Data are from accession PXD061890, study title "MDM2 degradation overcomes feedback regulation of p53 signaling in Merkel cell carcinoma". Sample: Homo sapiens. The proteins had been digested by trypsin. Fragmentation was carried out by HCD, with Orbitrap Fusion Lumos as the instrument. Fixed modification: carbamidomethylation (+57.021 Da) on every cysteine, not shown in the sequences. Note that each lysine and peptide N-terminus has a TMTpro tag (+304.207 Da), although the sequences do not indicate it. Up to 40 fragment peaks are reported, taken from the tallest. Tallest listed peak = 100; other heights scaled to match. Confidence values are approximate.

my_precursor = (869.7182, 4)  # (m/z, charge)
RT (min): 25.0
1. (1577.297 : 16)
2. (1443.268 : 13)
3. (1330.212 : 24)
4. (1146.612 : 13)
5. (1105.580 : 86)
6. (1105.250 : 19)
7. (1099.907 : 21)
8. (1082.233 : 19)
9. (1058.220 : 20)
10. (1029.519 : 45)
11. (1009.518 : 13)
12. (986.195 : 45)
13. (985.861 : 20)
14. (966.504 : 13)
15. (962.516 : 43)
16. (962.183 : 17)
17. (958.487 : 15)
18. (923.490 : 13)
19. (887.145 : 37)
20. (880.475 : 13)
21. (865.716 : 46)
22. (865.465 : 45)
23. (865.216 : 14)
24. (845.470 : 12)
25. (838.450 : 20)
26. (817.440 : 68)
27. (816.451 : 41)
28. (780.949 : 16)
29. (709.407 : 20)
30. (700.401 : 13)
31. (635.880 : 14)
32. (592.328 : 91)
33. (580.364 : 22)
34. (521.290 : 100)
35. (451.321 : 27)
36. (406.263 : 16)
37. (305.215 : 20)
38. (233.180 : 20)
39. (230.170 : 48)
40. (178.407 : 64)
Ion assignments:
451.321,y1+ +K
580.364,y2+ +E
709.407,y3+ +E
838.450,y4+ +E
635.880,y5++ +K
700.401,y6++ +E
958.487,y10++
816.451,y12+++ +VK
1330.212,y14++ +PD
887.145,y14+++
962.183,y16+++ +PQ
985.861,y17+++ +A
406.263,b1+ +T
521.290,b2+ +D
592.328,b3+ +A
817.440,b5+ +PQ
1029.519,b7+ +PD
780.949,b9++ +VK
845.470,b10++ +E
865.216,parent-H2O++++
865.465,parent-NH3++++
305.215,whole tag
865.716,parent-NH3++++ M+1
962.516,y16+++ M+1
986.195,y17+++ M+1
Best candidate: TDAPQPDVKEEEEEKEEEK [99%]
Elemental formula: C125[13C]28H247N27[15N]8O54 | Precursor mass error: +2.2 ppm | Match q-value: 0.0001 | Protein: Calnexin (CANX, P27824) | Residues: 517-535 | Species: Homo sapiens